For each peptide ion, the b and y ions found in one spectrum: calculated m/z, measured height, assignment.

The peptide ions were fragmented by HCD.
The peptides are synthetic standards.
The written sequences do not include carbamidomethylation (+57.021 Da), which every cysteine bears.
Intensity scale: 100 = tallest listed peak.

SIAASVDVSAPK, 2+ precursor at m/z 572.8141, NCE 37
147.113, 11 y1+
201.123, 100 b2+
244.166, 90 y2+
272.160, 41 b3+
315.203, 27 y3+
343.198, 3 b4+
402.235, 35 y4+
501.303, 34 y5+
616.330, 28 y6+
715.398, 13 y7+
802.430, 33 y8+
873.468, 24 y9+
944.505, 53 y10+

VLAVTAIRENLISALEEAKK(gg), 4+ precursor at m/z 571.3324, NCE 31
131.081, 3 y1++
213.160, 100 b2+
261.156, 15 y1+
284.197, 53 b3+
295.169, 1 y4++
359.690, 3 y5++
383.265, 9 b4+
389.251, 22 y2+
416.232, 17 y6++
451.751, 4 y7++
460.288, 36 y3+
484.313, 2 b5+
495.267, 9 y8++
534.314, 16 b10++
551.809, 3 y9++
555.350, 4 b6+
589.330, 55 y4+
590.856, 19 b11++
634.021, 2 y16+++
647.398, 4 b12++
690.723, 3 y18+++
690.914, 3 b13++
718.373, 84 y5+
807.944, 3 y13++
831.457, 32 y6+
864.486, 5 y14++
900.005, 6 y15++
902.494, 17 y7+
950.529, 27 y16++
989.526, 55 y8+
1000.063, 2 y17++
1011.583, 1 b19++
1035.581, 2 y18++
1067.621, 6 b10+
1102.610, 5 y9+
1180.705, 6 b11+

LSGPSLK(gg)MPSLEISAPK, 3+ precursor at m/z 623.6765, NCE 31
147.113, 6 y1+
201.123, 23 b2+
244.166, 35 y2+
258.145, 2 b3+
315.203, 7 y3+
355.198, 2 b4+
379.226, 2 y7++
399.229, 2 b7++
402.235, 17 y4+
442.230, 6 b5+
464.750, 2 b8++
471.269, 61 y9++
515.319, 17 y5+
536.789, 4 y10++
555.314, 6 b6+
613.334, 2 b11++
644.361, 32 y6+
657.858, 7 y11++
714.400, 6 y12++
757.445, 26 y7+
757.916, 3 y13++
797.452, 19 b7+
806.442, 19 y14++
834.953, 17 y15++
844.477, 27 y8+
878.469, 18 y16++
928.492, 17 b8+
941.530, 100 y9+
1072.571, 24 y10+
1112.577, 3 b10+
1314.709, 5 y11+
1514.825, 2 y13+

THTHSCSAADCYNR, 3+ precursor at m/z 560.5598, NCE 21
175.119, 3 y1+
239.114, 21 b2+
282.630, 3 b5++
289.162, 9 y2+
306.632, 7 y4++
362.645, 26 b6++
364.145, 18 y5++
399.664, 22 y6++
406.161, 37 b7++
435.182, 7 y7++
441.680, 100 b8++
452.225, 25 y3+
477.198, 94 b9++
478.698, 7 y8++
534.712, 51 b10++
558.714, 9 y9++
564.253, 5 b5+
602.229, 11 y10++
612.256, 40 y4+
614.727, 19 b11++
670.759, 3 y11++
696.259, 6 b12++
721.283, 46 y12++
724.283, 5 b6+
727.283, 85 y5+
753.280, 4 b13++
789.812, 2 y13++
798.320, 77 y6+
811.315, 5 b7+
869.357, 22 y7+
882.352, 13 b8+
953.389, 8 b9+
956.389, 19 y8+
1068.416, 4 b10+
1116.420, 2 y9+

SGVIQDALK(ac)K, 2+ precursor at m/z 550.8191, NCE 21
147.113, 31 y1+
244.129, 82 b3+
317.218, 32 y2+
357.213, 41 b4+
372.716, 2 y6++
429.258, 57 y7++
430.302, 12 y3+
478.792, 18 y8++
485.272, 16 b5+
501.340, 15 y4+
507.303, 3 y9++
600.299, 7 b6+
616.366, 58 y5+
671.336, 7 b7+
744.425, 100 y6+
784.420, 10 b8+
857.509, 75 y7+
954.525, 22 b9+
956.578, 2 y8+

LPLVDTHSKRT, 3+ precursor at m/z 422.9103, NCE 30
120.066, 7 y1+
211.144, 42 b2+
246.150, 3 y4++
276.167, 6 y2+
314.680, 19 y5++
365.204, 61 y6++
404.262, 8 y3+
422.717, 28 y7++
472.251, 96 y8++
491.294, 35 y4+
528.793, 100 y9++
538.324, 3 b5+
577.320, 78 y10++
628.353, 14 y5+
729.400, 12 y6+
844.427, 24 y7+
943.496, 14 y8+
1056.580, 3 y9+

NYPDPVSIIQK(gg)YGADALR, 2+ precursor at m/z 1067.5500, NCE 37
175.119, 25 y1+
278.114, 15 b2+
359.240, 83 y3+
375.166, 7 b3+
474.267, 8 y4+
545.304, 7 y5+
602.326, 39 y6+
765.389, 59 y7+
822.957, 8 y14++
1007.527, 49 y8+
1135.585, 66 y9+
1248.670, 100 y10+
1361.754, 37 y11+
1448.786, 95 y12+
1547.854, 14 y13+
1644.907, 57 y14+
1759.934, 7 y15+
1856.986, 12 y16+

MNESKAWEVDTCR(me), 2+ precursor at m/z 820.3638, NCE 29
189.135, 3 y1+
246.091, 18 b2+
349.165, 2 y2+
375.133, 21 b3+
450.213, 26 y3+
462.165, 12 b4+
565.240, 18 y4+
589.785, 11 y9++
590.260, 15 b5+
633.301, 34 y10++
661.297, 29 b6+
664.308, 24 y5+
697.822, 10 y11++
754.844, 13 y12++
793.351, 45 y6+
847.377, 12 b7+
976.419, 8 b8+
979.430, 84 y7+
1050.467, 100 y8+
1075.488, 3 b9+
1178.562, 19 y9+
1190.515, 11 b10+
1265.594, 19 y10+
1394.637, 8 y11+

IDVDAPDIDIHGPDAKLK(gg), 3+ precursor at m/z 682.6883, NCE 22
229.118, 19 b2+
261.156, 2 y1+
328.187, 6 b3+
374.240, 2 y2+
443.214, 7 b4+
490.270, 1 y8++
514.251, 9 b5+
546.812, 4 y9++
573.372, 4 y4+
604.325, 2 y10++
660.867, 4 y11++
718.381, 3 y12++
766.907, 100 y13++
785.452, 2 y6+
802.426, 33 y14++
842.473, 5 y7+
859.939, 59 y15++
909.473, 40 y16++
966.987, 28 y17++
979.532, 3 y8+
1092.616, 2 y9+

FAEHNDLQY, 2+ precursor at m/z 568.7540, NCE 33
182.081, 58 y1+
219.113, 6 b2+
310.140, 7 y2+
348.155, 1 b3+
357.646, 35 b6++
414.188, 3 b7++
485.214, 11 b4+
599.257, 10 b5+
652.294, 3 y5+
714.284, 100 b6+
827.368, 60 b7+
955.427, 17 b8+